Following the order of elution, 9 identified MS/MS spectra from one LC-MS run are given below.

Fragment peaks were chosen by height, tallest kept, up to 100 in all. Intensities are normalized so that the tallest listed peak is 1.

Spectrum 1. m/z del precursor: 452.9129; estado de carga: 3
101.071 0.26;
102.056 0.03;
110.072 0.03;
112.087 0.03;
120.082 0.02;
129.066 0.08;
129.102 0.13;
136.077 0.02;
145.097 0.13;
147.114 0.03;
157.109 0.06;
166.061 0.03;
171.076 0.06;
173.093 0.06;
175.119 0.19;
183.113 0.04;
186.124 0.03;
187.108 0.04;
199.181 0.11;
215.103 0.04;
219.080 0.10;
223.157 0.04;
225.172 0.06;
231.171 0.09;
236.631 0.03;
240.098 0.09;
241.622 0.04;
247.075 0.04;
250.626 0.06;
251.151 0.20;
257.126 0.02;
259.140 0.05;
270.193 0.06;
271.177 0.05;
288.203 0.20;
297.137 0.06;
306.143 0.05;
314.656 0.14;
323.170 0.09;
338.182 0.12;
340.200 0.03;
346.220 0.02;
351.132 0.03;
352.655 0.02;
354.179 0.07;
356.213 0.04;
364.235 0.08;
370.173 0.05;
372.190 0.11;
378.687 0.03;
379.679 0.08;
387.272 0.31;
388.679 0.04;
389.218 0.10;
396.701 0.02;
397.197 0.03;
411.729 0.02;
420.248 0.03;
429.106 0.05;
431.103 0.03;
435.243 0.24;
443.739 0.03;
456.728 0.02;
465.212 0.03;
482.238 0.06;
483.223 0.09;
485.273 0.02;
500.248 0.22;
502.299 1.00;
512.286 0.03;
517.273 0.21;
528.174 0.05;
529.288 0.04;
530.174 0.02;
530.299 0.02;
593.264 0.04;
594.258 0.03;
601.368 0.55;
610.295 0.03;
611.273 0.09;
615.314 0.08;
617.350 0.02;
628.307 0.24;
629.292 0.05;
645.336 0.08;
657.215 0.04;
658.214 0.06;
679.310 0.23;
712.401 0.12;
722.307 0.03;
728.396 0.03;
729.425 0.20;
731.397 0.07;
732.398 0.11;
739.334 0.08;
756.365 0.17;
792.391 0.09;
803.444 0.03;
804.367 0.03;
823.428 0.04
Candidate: KGGEQQQVDVIR (99%)
Calculated mass: 1355.7157 Da
Share of listed intensity explained: 53%
Peak annotations:
ion	m/z
y1 +R	175.12
y2 +I	288.20
y3 +V	387.27
y4 +D	502.30
y5 +V	601.37
y6 +Q	729.43
b2 +KG	186.12
b4 +GE	372.19
b5 +Q	500.25
b5++	250.63
b6 +Q	628.31
b6++	314.66
b7 +Q	756.37
b7++	378.69
y1-H2O	157.11
y2-H2O	270.19
y2-NH3	271.18
y4-NH3	485.27
y6-NH3	712.40
y6-H2O++	356.21
b4-H2O	354.18
b5-H2O	482.24
b5-NH3	483.22
b5-H2O++	241.62
b6-H2O	610.30
b6-NH3++	306.14
b7-NH3	739.33
b7-NH3++	370.17
int. VD-CO	187.11
int. VD	215.10
int. QQ	257.13
Imm-Q	101.07
Imm-E	102.06
Imm-R-NH3	112.09

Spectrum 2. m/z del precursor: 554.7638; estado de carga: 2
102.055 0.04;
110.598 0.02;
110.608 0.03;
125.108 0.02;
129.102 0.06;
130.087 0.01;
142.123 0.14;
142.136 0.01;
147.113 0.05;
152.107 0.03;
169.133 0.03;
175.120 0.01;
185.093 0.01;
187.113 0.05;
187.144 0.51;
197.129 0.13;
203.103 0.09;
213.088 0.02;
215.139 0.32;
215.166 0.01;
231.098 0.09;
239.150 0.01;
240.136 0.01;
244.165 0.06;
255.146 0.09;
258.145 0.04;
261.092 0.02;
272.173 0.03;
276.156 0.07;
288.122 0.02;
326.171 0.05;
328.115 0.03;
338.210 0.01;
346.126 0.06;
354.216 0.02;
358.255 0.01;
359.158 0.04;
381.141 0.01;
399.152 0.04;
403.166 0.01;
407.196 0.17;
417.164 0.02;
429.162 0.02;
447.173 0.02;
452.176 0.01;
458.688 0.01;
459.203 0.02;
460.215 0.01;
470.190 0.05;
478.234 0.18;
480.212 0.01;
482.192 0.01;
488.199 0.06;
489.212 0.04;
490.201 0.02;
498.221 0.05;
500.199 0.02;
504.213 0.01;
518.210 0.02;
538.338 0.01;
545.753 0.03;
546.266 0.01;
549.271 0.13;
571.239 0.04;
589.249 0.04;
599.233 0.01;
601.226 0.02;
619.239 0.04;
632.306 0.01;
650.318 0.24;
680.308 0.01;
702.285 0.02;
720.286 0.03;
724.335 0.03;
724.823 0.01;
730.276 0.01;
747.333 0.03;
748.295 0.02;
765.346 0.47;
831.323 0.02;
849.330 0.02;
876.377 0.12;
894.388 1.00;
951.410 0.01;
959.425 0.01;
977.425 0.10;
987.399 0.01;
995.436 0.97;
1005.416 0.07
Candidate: ITEDTAAMEK (99%)
Calculated mass: 1107.5118 Da
Share of listed intensity explained: 78%
Peak annotations:
ion	m/z
y1 +K	147.11
y2 +E	276.16
y3 +M	407.20
y4 +A	478.23
y5 +A	549.27
y6 +T	650.32
y7 +D	765.35
y8 +E	894.39
y9 +T	995.44
y9++	498.22
b2 +IT	215.14
y1-H2O	129.10
y1-NH3	130.09
y2-H2O	258.15
y6-H2O	632.31
y7-H2O	747.33
y8-H2O	876.38
y9-H2O	977.43
y9-H2O++	489.21
b2-H2O	197.13
b3-H2O	326.17
a2	187.14
int. TE-CO	203.10
int. TE-H2O	213.09
int. TE	231.10
int. ME	261.09
int. DTA	288.12
int. TED-H2O	328.12
int. TED	346.13
int. DTAA	359.16
int. AAME	403.17
int. EDTA	417.16
int. TEDT	447.17
Imm-E	102.06

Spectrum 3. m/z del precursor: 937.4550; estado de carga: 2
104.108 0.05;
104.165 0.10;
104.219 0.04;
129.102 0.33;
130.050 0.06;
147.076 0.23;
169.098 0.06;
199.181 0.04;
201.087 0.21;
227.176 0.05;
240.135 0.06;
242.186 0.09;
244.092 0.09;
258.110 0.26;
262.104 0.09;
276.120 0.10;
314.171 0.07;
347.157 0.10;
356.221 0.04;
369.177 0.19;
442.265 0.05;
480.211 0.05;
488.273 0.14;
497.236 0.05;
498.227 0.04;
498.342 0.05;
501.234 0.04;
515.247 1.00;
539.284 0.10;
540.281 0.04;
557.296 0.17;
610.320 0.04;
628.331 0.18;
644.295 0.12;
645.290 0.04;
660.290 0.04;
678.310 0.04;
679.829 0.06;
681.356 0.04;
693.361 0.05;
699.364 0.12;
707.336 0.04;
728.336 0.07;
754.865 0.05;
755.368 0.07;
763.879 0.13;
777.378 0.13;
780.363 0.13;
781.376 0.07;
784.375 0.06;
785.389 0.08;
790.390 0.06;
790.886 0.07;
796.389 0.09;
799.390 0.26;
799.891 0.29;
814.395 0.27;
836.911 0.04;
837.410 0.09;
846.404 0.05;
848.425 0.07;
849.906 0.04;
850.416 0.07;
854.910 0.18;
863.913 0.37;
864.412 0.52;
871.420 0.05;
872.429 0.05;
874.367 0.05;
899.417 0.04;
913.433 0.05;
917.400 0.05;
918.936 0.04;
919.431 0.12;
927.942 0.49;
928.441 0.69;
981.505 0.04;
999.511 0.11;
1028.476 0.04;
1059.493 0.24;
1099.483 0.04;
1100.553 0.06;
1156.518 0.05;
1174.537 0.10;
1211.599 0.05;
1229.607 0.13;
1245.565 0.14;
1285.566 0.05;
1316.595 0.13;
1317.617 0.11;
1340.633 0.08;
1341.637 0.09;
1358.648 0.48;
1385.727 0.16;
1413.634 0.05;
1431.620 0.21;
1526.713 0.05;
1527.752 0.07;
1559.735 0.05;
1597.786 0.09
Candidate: EALKDAADSKAEEPAAEQ via the M+1 peak (90%)
Calculated mass: 1871.8749 Da
Share of listed intensity explained: 75%
Peak annotations:
ion	m/z
y1 +Q	147.08
y2 +E	276.12
y3 +A	347.16
y5 +PA	515.25
y6 +E	644.30
y10	1059.49
y11 +D	1174.54
y12 +A	1245.57
y13 +A	1316.60
y14 +D	1431.62
y15 +K	1559.74
y15++	780.36
y16++ +L	836.91
y17++ +A	872.43
b2 +EA	201.09
b3 +L	314.17
b4 +K	442.27
b5 +D	557.30
b6 +A	628.33
b7 +A	699.36
b8 +D	814.40
b11 +SKA	1100.55
b12 +E	1229.61
b13 +E	1358.65
b13++	679.83
b15 +PA	1526.71
b15++	763.88
b16 +A	1597.79
b16++	799.39
b17++ +E	863.91
y1-NH3	130.05
y2-H2O	258.11
y5-H2O	497.24
y5-NH3	498.23
y11-H2O	1156.52
y14-H2O	1413.63
b5-H2O	539.28
b6-H2O	610.32
b7-H2O	681.36
b8-H2O	796.39
b12-H2O	1211.60
b13-H2O	1340.63
b13-NH3	1341.64
b15-H2O++	754.87
b15-NH3++	755.37
b16-H2O++	790.39
b16-NH3++	790.89
b17-H2O++	854.91
p-H2O++	927.94
p-NH3++	928.44
int. PA	169.10
int. PAA	240.14
int. LK	242.19
int. EPAA	369.18
b16++ isotope	799.89
y16++ isotope	837.41
b17++ isotope	864.41

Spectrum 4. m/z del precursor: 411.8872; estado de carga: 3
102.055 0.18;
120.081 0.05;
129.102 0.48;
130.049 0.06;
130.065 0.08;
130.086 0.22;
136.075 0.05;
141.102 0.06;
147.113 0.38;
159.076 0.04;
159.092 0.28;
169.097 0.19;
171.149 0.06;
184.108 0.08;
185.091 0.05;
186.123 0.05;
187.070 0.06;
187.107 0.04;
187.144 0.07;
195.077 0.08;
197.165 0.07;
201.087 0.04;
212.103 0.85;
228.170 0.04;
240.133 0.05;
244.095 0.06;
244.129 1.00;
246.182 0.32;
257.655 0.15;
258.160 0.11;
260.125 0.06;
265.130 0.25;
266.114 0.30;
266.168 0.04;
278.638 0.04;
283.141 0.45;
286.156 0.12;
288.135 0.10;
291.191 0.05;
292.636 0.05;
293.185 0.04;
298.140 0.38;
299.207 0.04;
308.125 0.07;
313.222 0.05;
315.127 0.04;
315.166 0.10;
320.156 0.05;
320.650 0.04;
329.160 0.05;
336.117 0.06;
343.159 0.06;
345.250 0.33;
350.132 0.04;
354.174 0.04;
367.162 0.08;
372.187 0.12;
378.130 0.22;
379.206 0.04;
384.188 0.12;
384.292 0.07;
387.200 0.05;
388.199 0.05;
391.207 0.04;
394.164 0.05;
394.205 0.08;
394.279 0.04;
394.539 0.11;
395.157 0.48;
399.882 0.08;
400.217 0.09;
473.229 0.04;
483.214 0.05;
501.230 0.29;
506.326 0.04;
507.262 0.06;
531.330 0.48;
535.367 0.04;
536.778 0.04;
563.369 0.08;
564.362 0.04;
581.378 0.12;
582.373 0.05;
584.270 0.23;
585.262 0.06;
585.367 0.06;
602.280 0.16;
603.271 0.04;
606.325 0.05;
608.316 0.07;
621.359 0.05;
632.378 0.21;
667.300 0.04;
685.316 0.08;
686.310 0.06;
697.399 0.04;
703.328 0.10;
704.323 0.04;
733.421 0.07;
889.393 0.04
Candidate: KGEGETTWVVK (99%)
Calculated mass: 1232.6401 Da
Share of listed intensity explained: 42%
Peak annotations:
ion	m/z
y1 +K	147.11
y2 +V	246.18
y3 +V	345.25
y4 +W	531.33
y4++	266.17
y5 +T	632.38
y6 +T	733.42
b2 +KG	186.12
b3 +E	315.17
b4 +G	372.19
b5 +E	501.23
b6 +T	602.28
b7 +T	703.33
b8 +W	889.39
y1-H2O	129.10
y1-NH3	130.09
y2-H2O	228.17
y4-NH3++	257.66
b2-NH3	169.10
b3-NH3	298.14
b4-H2O	354.17
b5-H2O	483.21
b6-H2O	584.27
b6-H2O++	292.64
b7-H2O	685.32
b7-H2O++	343.16
int. GEG	244.10
int. TWV	387.20
Imm-E	102.06
Imm-W	159.09

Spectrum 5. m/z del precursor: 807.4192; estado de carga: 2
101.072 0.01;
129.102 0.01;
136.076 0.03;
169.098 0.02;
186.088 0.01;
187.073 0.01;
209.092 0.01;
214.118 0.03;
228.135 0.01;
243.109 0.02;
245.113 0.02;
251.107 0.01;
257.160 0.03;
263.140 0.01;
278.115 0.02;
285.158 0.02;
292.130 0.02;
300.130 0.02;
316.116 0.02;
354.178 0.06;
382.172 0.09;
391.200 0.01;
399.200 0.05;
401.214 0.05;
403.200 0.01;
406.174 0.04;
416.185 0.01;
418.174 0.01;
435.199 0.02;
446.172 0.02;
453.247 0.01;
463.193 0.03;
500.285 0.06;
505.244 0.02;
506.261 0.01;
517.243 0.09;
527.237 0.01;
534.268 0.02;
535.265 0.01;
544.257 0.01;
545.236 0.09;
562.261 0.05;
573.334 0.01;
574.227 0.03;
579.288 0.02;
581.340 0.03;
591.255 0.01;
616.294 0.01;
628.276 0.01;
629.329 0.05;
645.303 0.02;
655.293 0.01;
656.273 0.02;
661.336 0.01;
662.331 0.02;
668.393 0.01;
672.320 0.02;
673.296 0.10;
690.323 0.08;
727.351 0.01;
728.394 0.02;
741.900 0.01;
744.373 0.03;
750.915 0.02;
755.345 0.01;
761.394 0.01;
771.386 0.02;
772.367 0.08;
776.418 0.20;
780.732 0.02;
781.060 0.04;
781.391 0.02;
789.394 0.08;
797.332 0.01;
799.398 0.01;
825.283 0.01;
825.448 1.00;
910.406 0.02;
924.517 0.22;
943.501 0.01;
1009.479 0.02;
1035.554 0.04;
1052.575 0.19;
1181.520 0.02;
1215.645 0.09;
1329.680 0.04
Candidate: VGGANYQVPVEVRPE (99%)
Calculated mass: 1612.8209 Da
Share of listed intensity explained: 73%
Peak annotations:
ion	m/z
y2 +PE	245.11
y3 +R	401.21
y4 +V	500.29
y5 +E	629.33
y6 +V	728.39
y7 +P	825.45
y8 +V	924.52
y9 +Q	1052.58
y10 +Y	1215.65
y11 +N	1329.68
b3 +VGG	214.12
b4 +A	285.16
b5 +N	399.20
b6 +Y	562.26
b7 +Q	690.32
b8 +V	789.39
y9-NH3	1035.55
b5-NH3	382.17
b6-H2O	544.26
b6-NH3	545.24
b7-H2O	672.32
b7-NH3	673.30
b8-H2O	771.39
b8-NH3	772.37
a2	129.10
a4	257.16
a6	534.27
a7	662.33
a8	761.39
int. AN	186.09
int. QV	228.14
int. GAN	243.11
int. NY	278.12
int. YQ	292.13
int. GGAN	300.13
int. YQV	391.20
int. NYQ	406.17
int. NYQV	505.24
int. PVEVR	581.34
Imm-Q	101.07
Imm-Y	136.08

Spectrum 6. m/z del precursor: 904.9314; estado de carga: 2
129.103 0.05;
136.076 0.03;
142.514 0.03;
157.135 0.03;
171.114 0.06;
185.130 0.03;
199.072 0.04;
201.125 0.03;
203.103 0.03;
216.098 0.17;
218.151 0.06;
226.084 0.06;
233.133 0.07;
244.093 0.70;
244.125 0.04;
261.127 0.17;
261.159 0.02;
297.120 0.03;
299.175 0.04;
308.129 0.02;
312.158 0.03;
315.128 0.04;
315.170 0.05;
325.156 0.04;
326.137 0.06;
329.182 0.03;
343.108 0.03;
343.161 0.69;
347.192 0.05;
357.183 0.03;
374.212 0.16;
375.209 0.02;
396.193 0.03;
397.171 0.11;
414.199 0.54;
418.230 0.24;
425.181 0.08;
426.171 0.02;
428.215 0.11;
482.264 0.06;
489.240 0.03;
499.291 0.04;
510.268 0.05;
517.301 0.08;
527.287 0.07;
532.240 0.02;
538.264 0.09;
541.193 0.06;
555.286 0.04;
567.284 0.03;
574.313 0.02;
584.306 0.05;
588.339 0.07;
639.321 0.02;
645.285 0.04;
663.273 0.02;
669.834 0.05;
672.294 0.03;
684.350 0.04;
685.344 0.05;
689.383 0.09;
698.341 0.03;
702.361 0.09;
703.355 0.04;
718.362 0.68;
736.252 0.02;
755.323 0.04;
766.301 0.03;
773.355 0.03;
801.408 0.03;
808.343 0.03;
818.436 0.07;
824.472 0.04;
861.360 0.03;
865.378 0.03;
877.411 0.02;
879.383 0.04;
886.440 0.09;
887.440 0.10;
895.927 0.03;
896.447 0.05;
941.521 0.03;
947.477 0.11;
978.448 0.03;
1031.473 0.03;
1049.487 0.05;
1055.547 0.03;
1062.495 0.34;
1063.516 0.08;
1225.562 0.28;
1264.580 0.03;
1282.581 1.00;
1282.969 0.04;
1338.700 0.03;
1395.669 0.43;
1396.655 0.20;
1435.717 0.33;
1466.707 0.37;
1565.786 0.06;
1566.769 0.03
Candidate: NEVALGYDEETAVAEAK (99%)
Calculated mass: 1807.8476 Da
Share of listed intensity explained: 62%
Peak annotations:
ion	m/z
y2 +AK	218.15
y3 +E	347.19
y4 +A	418.23
y5 +V	517.30
y6 +A	588.34
y7 +T	689.38
y8 +E	818.44
y9 +E	947.48
y10 +D	1062.50
y11 +Y	1225.56
y12 +G	1282.58
y13 +L	1395.67
y13++	698.34
y14 +A	1466.71
y15 +V	1565.79
b2 +NE	244.09
b3 +V	343.16
b4 +A	414.20
b5 +L	527.29
b6 +G	584.31
y1-H2O	129.10
y2-NH3	201.13
y3-H2O	329.18
y5-H2O	499.29
y8-NH3	801.41
y12-H2O	1264.58
b2-H2O	226.08
b3-H2O	325.16
b3-NH3	326.14
b4-H2O	396.19
b4-NH3	397.17
b6-NH3	567.28
a2	216.10
a3	315.17
p-H2O++	895.93
int. AL-CO	157.14
int. VA	171.11
int. AL	185.13
Imm-Y	136.08

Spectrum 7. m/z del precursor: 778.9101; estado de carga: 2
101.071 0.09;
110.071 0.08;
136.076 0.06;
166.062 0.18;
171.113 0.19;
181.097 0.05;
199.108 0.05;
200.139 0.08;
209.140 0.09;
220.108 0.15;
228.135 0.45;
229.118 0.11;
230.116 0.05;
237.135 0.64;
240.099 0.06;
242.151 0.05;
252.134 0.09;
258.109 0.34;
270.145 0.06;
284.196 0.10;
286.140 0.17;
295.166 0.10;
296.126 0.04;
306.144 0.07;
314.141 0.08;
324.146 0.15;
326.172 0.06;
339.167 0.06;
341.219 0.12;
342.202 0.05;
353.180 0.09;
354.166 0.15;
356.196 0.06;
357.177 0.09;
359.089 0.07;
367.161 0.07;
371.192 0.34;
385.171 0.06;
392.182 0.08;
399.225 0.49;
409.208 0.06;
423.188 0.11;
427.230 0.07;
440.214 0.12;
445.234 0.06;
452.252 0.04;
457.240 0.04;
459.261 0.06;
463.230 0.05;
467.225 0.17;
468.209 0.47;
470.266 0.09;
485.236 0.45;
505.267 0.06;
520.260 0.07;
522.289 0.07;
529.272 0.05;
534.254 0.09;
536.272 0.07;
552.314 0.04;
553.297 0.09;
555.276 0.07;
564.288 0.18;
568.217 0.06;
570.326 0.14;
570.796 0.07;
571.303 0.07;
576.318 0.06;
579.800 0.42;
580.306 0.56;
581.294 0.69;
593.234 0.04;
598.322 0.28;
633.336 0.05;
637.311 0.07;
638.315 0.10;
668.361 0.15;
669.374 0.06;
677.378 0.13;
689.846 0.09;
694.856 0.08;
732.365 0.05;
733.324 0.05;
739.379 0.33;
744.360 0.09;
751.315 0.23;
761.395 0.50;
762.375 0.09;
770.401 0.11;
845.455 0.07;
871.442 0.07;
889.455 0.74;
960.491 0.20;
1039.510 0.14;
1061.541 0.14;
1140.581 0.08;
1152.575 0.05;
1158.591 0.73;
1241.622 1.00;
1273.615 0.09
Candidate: LGLDPTAPDIHLGHT (99%)
Calculated mass: 1555.7995 Da
Share of listed intensity explained: 35%
Peak annotations:
ion	m/z
y3 +GHT	314.14
y4 +L	427.23
y5 +H	564.29
y6 +I	677.38
y8 +PD	889.46
y8++	445.23
y9 +A	960.49
y10 +T	1061.54
y11 +P	1158.59
y11++	579.80
y12 +D	1273.62
y12++	637.31
b2 +LG	171.11
b3 +L	284.20
b4 +D	399.23
b7 +PTA	668.36
y8-H2O	871.44
y11-H2O	1140.58
y11-H2O++	570.80
p-NH3++	770.40
int. PTA-H2O	252.13
int. PTA	270.15
int. GLD	286.14
int. LDP	326.17
int. DPTA	385.17
int. PDIH	463.23
int. PDIHL	576.32
int. PDIHLG	633.34
Imm-H	110.07
y11-H2O++ isotope	571.30
y11++ isotope	580.31

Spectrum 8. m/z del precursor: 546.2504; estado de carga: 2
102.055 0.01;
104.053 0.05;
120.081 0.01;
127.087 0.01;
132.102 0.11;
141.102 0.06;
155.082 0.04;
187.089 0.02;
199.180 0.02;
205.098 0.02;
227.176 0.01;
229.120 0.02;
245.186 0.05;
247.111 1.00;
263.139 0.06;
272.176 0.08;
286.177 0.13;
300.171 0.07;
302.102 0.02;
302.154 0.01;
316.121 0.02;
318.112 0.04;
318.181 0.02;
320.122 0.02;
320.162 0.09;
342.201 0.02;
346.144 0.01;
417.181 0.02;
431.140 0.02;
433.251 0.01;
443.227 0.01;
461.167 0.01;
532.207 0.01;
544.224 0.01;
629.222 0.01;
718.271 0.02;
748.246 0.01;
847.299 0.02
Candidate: ADMVDDAELL (90%)
Calculated mass: 1090.4852 Da
Share of listed intensity explained: 15%
Peak annotations:
ion	m/z
y1 +L	132.10
y2 +L	245.19
b3 +ADM	318.11
b4 +V	417.18
b5 +D	532.21
b7 +DA	718.27
y2-H2O	227.18
b6-H2O	629.22
Imm-E	102.06
Imm-M	104.05

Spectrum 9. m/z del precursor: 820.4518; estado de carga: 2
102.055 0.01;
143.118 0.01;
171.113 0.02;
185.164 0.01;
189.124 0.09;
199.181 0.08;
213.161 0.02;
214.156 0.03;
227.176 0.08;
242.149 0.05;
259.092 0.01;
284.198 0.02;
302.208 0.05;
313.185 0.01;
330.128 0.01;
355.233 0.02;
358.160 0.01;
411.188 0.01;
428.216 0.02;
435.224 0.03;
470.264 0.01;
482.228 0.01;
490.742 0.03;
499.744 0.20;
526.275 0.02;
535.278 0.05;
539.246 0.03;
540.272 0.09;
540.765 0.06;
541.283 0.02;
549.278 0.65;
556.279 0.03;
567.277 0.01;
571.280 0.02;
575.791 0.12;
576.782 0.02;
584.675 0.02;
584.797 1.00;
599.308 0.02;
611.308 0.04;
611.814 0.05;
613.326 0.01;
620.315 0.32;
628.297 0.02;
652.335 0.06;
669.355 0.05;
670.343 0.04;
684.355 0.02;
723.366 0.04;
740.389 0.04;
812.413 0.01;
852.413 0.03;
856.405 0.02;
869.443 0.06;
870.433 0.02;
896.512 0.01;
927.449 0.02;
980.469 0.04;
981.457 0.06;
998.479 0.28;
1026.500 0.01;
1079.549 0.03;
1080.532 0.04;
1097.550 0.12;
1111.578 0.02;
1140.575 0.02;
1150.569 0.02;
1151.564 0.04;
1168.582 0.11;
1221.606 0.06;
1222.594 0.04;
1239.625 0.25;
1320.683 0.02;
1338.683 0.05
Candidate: QLADQLAEEVAAVIIG (99%)
Calculated mass: 1638.8829 Da
Share of listed intensity explained: 36%
Peak annotations:
ion	m/z
y2 +IG	189.12
y3 +I	302.21
b2 +QL	242.15
b3 +A	313.19
b4 +D	428.22
b5 +Q	556.28
b6 +L	669.36
b7 +A	740.39
b8 +E	869.44
b9 +E	998.48
b10 +V	1097.55
b11 +A	1168.58
b12 +A	1239.63
b13 +V	1338.68
y2-H2O	171.11
y3-H2O	284.20
b4-NH3	411.19
b5-NH3	539.25
b6-NH3	652.34
b7-NH3	723.37
b8-NH3	852.41
b9-H2O	980.47
b9-NH3	981.46
b10-H2O	1079.55
b10-NH3	1080.53
b11-H2O	1150.57
b11-NH3	1151.56
b12-H2O	1221.61
b12-NH3	1222.59
b13-H2O	1320.68
a2	214.16
int. AEE	330.13
int. AAVI	355.23
int. EEV	358.16
Imm-E	102.06

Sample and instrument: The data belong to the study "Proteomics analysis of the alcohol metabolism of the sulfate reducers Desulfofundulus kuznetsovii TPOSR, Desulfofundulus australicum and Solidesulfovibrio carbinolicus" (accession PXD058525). Experimental condition: organism: Desulfofundulus kuznetsovii; strain: TPOSR; material: cells; genotype: wild type; treatment: electron donor: lactate (control); dose: 20 mM; time: mid-exponential phase; setting: 55 °C. The proteins had been digested by trypsin. For these measurements the instrument was Orbitrap Exploris 480 and fragmentation was done by HCD.